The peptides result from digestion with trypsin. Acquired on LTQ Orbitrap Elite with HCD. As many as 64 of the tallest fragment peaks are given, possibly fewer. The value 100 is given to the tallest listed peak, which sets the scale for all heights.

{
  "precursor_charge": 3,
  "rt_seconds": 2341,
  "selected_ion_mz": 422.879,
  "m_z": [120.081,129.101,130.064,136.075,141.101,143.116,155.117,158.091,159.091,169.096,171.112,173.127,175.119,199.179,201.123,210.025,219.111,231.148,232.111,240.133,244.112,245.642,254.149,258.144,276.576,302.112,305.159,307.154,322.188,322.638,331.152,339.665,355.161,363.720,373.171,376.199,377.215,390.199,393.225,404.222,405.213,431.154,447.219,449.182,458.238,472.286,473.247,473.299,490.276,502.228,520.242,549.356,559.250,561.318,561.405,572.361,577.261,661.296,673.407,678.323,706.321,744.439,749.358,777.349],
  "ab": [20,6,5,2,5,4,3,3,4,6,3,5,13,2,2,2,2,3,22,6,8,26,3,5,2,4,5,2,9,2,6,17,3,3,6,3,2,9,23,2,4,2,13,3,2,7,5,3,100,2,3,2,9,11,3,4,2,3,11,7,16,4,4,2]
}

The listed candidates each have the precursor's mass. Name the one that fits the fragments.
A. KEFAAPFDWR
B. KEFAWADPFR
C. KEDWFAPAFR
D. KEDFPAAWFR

(C)
Matched b and y ions by option: 3 for A, 4 for B, 11 for C and 5 for D.

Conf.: high
Assigned peaks: 120.081 immonium F | 141.101 internal-AP-CO | 158.091 y(1)-NH3 | 159.091 immonium W | 169.096 internal-AP | 175.119 y(1) | 219.111 internal-FA | 240.133 b(2)-H2O | 245.642 y(4)++ | 258.144 b(2) | 302.112 internal-DW | 305.159 y(2)-NH3 | 322.188 y(2) | 355.161 b(3)-H2O | 373.171 b(3) | 376.199 y(3)-NH3 | 393.225 y(3) | 431.154 internal-EDW | 449.182 internal-DWF | 473.247 y(4)-NH3 | 490.276 y(4) | 559.250 b(4) | 561.318 y(5) | 678.323 a(5) | 706.321 b(5) | 749.358 a(6) | 777.349 b(6)